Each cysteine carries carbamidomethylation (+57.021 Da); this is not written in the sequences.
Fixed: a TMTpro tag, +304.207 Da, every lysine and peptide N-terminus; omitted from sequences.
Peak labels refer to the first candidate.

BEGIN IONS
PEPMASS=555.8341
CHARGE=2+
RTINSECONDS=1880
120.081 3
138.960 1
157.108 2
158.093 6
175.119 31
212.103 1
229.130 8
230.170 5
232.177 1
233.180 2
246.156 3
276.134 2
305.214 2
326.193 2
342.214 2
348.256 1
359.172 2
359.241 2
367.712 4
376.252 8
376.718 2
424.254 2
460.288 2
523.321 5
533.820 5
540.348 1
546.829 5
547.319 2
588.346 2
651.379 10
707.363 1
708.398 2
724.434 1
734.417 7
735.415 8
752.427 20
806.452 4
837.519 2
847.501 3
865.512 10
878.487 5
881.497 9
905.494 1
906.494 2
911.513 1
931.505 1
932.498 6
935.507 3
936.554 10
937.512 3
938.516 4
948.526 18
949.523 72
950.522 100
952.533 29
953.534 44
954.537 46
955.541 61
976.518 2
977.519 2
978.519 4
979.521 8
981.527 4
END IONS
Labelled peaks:
imm. F	120.081
y1-H2O	157.108
y1-NH3	158.093
y1	175.119
y2-NH3	229.130
y2	246.156
cleaved tag	305.214
y3-NH3	342.214
a1	348.256
y3	359.241
b1	376.252
y4	460.288
b2	523.321
precursor-H2O²⁺	546.829
precursor-NH3²⁺	547.319
y5	588.346
b3	651.379
a4	724.434
b4-H2O	734.417
y6	735.415
b4	752.427
a5	837.519
b5-H2O	847.501
b5	865.512
b6	936.554
Hits:
#1 AFQTIAR	highly likely, 85%
#2 AFQTLAR	less likely, 10%
Modified residues: only the fixed ones; Bonds covered: 6 of 6; Neutral mass: 1109.654 Da; Order taken from the database: none

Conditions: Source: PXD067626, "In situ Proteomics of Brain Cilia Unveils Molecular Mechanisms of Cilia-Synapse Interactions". The sample analysed here came from Mus musculus. Sample conditions: extract: streptavidin-enriched biotinylated proteins; fraction: fraction 9. Peptides were generated by digestion with trypsin. Precursors were fragmented using HCD.